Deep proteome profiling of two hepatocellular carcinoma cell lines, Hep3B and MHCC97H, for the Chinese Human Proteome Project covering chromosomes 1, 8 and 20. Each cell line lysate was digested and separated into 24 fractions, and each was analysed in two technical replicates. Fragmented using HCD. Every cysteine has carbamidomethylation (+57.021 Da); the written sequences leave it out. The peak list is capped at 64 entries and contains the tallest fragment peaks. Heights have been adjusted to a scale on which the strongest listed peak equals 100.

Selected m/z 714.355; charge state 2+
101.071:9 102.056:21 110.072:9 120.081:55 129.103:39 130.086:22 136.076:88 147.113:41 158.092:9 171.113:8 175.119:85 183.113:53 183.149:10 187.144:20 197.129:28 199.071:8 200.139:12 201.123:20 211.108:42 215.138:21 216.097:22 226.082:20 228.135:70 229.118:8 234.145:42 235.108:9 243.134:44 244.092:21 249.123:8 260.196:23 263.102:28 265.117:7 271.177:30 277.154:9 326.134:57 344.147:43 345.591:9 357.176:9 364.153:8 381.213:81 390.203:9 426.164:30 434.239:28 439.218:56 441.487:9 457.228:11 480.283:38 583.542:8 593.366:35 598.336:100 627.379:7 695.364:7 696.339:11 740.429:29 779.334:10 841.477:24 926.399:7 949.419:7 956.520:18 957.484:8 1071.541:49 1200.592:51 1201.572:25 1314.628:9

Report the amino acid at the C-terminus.
It is lysine (K).

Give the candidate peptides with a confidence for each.
1. LNEDDTFLVFSK [firm]

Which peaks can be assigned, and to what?
102.056: imm(E), 120.081: imm(F), 129.103: y_1-18, 130.086: y_1-17, 147.113: y_1, 200.139: a_2, 211.108: b_2-17, 228.135: b_2, 234.145: y_2, 357.176: b_3, 364.153: int(DTF), 381.213: y_3, 480.283: y_4, 593.366: y_5, 740.429: y_6, 841.477: y_7, 956.520: y_8, 1071.541: y_9, 1200.592: y_10, 1314.628: y_11

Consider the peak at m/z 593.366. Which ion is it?
m/z 593.366: y_5, the last 5 residues (LVFSK), charge 1+.

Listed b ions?
b2 and b3.

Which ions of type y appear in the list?
y1, y2, y3, y4, y5, y6, y7, y8, y9, y10 and y11.